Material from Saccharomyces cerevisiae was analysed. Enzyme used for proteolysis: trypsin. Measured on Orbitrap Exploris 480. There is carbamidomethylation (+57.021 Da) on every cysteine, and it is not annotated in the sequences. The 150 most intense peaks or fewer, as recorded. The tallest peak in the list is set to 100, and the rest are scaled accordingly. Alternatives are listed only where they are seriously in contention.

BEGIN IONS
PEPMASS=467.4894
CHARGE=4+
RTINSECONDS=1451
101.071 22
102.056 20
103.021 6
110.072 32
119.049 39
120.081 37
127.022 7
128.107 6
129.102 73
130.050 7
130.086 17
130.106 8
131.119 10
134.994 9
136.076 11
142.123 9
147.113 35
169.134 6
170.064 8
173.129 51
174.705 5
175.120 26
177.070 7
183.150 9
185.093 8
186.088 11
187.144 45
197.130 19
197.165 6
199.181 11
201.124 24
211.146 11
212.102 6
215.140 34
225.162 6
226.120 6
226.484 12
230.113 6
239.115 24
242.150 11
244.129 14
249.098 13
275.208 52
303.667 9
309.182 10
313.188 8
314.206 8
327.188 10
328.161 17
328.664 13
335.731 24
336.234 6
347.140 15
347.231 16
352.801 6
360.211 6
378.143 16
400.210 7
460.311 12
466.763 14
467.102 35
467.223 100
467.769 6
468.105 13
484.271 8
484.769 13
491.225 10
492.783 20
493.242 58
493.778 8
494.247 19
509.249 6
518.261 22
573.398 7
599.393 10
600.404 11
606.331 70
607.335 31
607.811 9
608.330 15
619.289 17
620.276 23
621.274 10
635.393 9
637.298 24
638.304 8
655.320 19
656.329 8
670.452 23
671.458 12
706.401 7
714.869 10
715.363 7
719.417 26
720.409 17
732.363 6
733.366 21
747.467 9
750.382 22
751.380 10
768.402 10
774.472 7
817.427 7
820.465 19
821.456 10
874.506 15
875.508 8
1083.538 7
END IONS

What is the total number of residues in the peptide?
Residue count: 16.

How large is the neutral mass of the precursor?
1865.928 Da = 4 × (m/z − 1.00728).

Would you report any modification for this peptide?
No, there is none to report.

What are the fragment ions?
  175.12 y1
  518.26 y4
  655.32 y5
  328.16 y5 2+
  768.40 y6
  484.77 y8 2+
  1083.54 y9
  714.87 y12 2+
  201.12 b2
  327.19 b6 2+
  637.30 y5-H2O
  750.38 y6-H2O
  173.13 a2
  102.06 imm E
  110.07 imm H
  328.66 y5 2+ 13C
  638.30 y5-H2O 13C
  656.33 y5 13C
  751.38 y6-H2O 13C

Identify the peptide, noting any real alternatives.
TVTHTLMDSLLHEVDR (0.99)

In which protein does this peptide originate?
Vacuole morphology and inheritance protein 14 (VAC14, Q06708), residues 265 to 280.